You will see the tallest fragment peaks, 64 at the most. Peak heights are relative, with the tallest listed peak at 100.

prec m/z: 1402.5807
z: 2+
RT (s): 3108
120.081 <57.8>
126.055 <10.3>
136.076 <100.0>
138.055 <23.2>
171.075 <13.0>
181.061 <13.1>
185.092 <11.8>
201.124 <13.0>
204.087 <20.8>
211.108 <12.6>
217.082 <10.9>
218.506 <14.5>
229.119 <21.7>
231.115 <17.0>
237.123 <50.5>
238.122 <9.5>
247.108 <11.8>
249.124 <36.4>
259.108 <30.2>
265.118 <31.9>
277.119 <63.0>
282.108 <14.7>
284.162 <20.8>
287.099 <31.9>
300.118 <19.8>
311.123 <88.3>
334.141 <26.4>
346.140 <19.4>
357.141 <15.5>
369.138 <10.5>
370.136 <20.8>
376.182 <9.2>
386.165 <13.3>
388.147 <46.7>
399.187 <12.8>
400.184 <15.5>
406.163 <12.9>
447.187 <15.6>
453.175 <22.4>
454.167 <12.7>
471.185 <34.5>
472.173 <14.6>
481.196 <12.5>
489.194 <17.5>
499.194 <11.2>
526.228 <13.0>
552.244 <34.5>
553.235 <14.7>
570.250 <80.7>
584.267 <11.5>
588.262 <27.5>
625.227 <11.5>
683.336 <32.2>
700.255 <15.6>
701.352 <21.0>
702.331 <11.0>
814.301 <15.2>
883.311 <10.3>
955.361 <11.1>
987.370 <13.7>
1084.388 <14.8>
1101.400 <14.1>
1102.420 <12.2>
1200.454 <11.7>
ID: GGGDTTVIGGPSGDDGGNSAEVEFESTYE
Reliability: strong
PTMs: none
Calculated mass: 2803.1580 Da
Precursor error: -4.0 ppm
Cleavages seen: 6 of 28
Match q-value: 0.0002
Order not shown by the fragments: G1-D4, G9-T27, Y28-E29
Explained peaks:
y2 311.123
b4 287.099
b5 388.147
b6 489.194
b7 588.262
b8 701.352
y4-H2O 481.196
b5-H2O 370.136
b6-H2O 471.185
b7-H2O 570.250
b8-H2O 683.336
internal PSGD 357.141
internal EFE 406.163
imm F 120.081
imm Y 136.076

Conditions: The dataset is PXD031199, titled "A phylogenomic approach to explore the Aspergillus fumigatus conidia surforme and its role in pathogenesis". Trypsin shaving of the conidial surface of four Aspergillus species (A. fumigatus, A. fischeri, A. oerlinghausenensis, A. lentulus) in resting and swollen (4 h germinated) conidia. The aim is to find surface proteins unique to A. fumigatus. Three biological replicates per species. Sample details: material: conidial surface peptides (trypsin shaving); medium: potato dextrose agar. Digestion: trypsin. The experiment used Q Exactive HF as its mass spectrometer.